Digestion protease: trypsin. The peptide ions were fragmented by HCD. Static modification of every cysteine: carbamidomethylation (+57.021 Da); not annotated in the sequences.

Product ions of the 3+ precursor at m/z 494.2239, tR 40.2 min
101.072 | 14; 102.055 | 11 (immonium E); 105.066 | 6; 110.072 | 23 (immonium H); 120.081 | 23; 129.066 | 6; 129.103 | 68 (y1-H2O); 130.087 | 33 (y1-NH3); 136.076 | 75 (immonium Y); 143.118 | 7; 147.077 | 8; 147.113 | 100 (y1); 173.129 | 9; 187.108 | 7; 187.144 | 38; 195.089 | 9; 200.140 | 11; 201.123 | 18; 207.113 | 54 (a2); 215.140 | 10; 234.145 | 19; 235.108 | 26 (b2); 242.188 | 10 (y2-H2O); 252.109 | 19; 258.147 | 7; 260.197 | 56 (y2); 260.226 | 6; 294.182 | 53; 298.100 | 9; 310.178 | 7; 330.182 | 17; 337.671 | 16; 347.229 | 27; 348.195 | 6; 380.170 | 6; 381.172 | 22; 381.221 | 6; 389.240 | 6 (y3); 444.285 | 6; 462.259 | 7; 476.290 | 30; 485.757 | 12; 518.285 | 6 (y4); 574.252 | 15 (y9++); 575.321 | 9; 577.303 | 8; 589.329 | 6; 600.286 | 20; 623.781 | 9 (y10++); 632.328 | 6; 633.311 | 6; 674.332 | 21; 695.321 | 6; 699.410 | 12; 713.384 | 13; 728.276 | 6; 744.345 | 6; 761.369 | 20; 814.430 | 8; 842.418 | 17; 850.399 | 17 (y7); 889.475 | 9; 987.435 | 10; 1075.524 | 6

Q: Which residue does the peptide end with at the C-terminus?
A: K = lysine.

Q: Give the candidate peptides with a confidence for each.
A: AYVCHCTAEEIK
Reliability: 0.99

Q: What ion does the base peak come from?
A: m/z: 147.113 | Ion: y1 | Description: the last residue (K), charge 1+

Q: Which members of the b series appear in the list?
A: b2.

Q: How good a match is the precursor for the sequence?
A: We calculate m/z 494.2235, so the error is +0.8 ppm.